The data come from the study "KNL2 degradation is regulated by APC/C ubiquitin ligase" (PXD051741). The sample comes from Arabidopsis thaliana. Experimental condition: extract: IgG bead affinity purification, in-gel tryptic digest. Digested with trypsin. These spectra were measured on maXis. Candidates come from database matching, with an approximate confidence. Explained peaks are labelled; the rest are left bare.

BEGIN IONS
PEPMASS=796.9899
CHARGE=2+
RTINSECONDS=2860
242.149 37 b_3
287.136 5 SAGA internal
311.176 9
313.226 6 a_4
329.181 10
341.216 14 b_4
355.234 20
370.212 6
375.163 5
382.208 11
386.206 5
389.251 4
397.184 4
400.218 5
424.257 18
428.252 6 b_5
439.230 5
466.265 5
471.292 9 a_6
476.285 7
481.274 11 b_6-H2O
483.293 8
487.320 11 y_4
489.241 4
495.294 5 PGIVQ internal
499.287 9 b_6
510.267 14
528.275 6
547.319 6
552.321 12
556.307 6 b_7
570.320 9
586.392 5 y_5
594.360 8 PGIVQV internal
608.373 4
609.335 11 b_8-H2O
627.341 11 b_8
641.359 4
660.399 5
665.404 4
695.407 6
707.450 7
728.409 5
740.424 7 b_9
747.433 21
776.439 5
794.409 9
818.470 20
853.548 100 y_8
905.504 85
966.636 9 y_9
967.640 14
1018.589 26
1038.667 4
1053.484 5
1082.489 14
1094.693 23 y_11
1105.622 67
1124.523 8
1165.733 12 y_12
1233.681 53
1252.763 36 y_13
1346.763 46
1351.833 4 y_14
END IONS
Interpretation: GAIVSAGAIPGIVQVLK, 99%
Chemical formula: C73H129N19O20 | Calculated monoisotopic mass: 1591.9661 Da | Cleavages seen: 9 of 16 | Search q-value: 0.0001 | Observed mass: 1591.965 Da | Residues whose order the peaks leave open: G1-I3, P10-I12, Q14-K17